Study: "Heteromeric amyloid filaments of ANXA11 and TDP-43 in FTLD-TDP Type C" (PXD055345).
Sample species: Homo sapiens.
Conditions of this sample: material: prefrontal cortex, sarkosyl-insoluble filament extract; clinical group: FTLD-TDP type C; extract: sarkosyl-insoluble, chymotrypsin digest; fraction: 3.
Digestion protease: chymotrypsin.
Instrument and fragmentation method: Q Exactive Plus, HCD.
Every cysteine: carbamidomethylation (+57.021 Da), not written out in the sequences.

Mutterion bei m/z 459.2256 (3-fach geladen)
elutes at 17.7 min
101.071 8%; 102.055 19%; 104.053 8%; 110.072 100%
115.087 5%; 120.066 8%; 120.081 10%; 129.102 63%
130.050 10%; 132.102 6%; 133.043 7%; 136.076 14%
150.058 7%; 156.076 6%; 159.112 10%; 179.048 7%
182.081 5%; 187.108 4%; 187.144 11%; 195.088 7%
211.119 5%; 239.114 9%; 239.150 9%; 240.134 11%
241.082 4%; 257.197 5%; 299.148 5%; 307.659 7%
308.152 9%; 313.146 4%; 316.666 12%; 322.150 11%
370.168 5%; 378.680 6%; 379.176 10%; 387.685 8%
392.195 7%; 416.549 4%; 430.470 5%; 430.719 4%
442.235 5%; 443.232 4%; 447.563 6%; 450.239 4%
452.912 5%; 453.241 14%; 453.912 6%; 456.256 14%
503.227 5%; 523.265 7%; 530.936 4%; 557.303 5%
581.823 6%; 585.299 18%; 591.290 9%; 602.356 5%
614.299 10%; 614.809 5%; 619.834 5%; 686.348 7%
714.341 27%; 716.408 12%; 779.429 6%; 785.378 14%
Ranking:
1. ARVEEEAAQKNM | high
Modified residues: none
Molecular formula: C55H94N18O21S
Theoretical neutral mass: 1374.6562 Da
Bonds covered: 6 of 11
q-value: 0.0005
Species: Homo sapiens
Precursor neutral mass: 1374.655 Da
Termini: one end was not made by the enzyme
Order not shown by the fragments: A1-E4, A8-Q9, K10-N11
Marked peaks: 150.058 y1, 392.195 y3, 591.290 y5, 456.256 b4, 585.299 b5, 714.341 b6, 785.378 b7, 503.227 y4-NH3, 211.119 b2-NH3, 557.303 a5, 686.348 a6, 101.071 Q immonium, 102.055 E immonium, 104.053 M immonium